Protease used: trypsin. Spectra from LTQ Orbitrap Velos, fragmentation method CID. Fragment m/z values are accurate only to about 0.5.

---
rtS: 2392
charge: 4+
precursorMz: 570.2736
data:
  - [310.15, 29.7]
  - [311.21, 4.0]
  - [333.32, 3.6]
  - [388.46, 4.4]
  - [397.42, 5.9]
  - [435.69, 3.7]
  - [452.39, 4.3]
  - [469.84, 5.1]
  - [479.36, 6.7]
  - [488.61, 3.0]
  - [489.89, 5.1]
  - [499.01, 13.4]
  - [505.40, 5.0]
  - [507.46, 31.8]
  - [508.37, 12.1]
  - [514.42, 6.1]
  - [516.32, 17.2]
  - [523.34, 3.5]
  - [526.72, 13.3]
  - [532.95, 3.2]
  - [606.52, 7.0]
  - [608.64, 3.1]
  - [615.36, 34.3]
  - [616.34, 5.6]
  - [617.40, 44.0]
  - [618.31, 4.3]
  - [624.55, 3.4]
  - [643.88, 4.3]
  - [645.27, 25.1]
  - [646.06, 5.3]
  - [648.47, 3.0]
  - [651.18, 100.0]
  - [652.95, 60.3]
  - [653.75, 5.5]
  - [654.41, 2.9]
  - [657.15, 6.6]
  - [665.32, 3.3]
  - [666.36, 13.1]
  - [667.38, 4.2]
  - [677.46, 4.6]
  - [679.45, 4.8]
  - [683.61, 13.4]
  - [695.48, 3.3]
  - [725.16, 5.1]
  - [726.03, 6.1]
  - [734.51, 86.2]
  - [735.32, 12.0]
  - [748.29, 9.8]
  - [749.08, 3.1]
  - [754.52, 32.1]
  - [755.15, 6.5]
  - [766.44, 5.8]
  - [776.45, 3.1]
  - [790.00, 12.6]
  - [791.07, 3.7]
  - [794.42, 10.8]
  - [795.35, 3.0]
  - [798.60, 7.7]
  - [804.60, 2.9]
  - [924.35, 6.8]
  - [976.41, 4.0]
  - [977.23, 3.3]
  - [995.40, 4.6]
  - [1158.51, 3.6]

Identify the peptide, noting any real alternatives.
QTKPEVQYASDQHINNDYK (99%)

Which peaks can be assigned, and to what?
310.15 (y2); 499.01 (b13-H2O(3+)); 516.32 (y8(2+)); 523.34 (b9(2+)); 526.72 (y13-H2O(3+)); 615.36 (b11-H2O(2+)); 617.40 (y10(2+)); 652.95 (y11(2+)); 665.32 (b6-H2O); 666.36 (b6-NH3); 667.38 (b6-NH3 iso1); 683.61 (y17(3+) or b6); 734.51 (y12(2+)); 766.44 (y6); 794.42 (b7-NH3); 795.35 (b7-NH3 iso1)

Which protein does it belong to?
Uncharacterized protein (mhp537, Q600B9, Mesomycoplasma hyopneumoniae), residues 151 to 169.